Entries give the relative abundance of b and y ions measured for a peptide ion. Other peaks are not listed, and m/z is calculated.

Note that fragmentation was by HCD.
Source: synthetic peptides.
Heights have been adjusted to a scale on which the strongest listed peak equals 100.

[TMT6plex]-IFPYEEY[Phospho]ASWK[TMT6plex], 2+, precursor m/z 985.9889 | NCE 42
343.254		100 b1
376.276		45 y1
490.323		49 b2
562.355		22 y2
587.375		3 b3
649.387		23 y3
720.424		13 y4
750.439		5 b4
879.481		7 b5
963.454		3 y5
1008.524		4 b6
1481.655		1 y9

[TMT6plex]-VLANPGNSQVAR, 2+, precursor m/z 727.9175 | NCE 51
175.119		56 y1
246.156		12 y2
329.239		100 b1
345.224		6 y3
442.323		58 b2
473.283		5 y4
513.360		44 b3
560.315		5 y5
627.403		58 b4
674.358		2 y6
724.456		2 b5
731.379		3 y7
781.477		4 b6
828.432		11 y8
895.520		2 b7
942.475		2 y9
1013.512		2 y10
1126.596		2 y11

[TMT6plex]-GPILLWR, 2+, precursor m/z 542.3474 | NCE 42
175.119		82 y1
287.192		24 b1
361.198		14 y2
384.244		5 b2
474.282		6 y3
497.328		68 b3
587.366		6 y4
610.413		100 b4
700.450		3 y5
723.497		40 b5
797.503		11 y6

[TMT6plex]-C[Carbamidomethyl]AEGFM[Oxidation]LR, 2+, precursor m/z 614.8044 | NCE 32
175.119		95 y1
288.203		19 y2
390.201		46 b1
461.238		17 b2
582.307		100 y4
590.281		65 b3
639.328		19 y5
647.302		52 b4
768.371		6 y6
794.370		95 b5
839.408		17 y7
941.406		42 b6
1054.490		14 b7

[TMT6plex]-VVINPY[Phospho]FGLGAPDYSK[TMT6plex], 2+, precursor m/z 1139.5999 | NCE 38
329.239		80 b1
376.276		20 y1
428.307		100 b2
463.308		18 y2
541.391		64 b3
626.371		46 y3
655.434		78 b4
741.398		3 y4
752.487		3 b5
812.387		2 y12²⁺
838.451		65 y5
909.488		12 y6
966.509		23 y7
995.516		3 b6
1079.593		7 y8
1136.615		14 y9
1142.585		2 b7
1199.606		2 b8
1283.683		9 y10
1312.690		2 b9
1369.712		2 b10
1440.749		3 b11
1623.766		8 y12
1737.809		2 y13

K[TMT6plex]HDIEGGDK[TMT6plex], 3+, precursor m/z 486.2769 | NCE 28
246.155		2 y2²⁺
248.166		18 b2²⁺
305.679		100 b3²⁺
362.221		15 b4²⁺
376.276		24 y1
426.742		14 b5²⁺
455.253		8 b6²⁺
491.303		4 y2
495.324		8 b2
541.277		2 b8²⁺
548.324		9 y3
605.346		38 y4
610.351		8 b3
734.388		32 y5
847.472		8 y6
962.499		5 y7

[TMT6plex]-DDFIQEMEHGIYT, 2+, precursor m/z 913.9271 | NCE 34
283.129		9 y2
345.197		13 b1
460.224		34 b2
590.293		9 y5
607.292		27 b3
687.813		50 b9²⁺
716.324		100 b10²⁺
720.377		29 b4
772.866		16 b11²⁺
848.435		20 b5
854.398		5 b12²⁺
977.478		34 b6
1108.518		18 b7
1220.562		1 y10
1237.561		36 b8

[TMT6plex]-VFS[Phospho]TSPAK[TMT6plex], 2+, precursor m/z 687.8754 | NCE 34
329.239		100 b1
376.276		63 y1
447.313		8 y2
476.307		38 b2
544.366		86 y3
631.398		34 y4
732.445		29 y5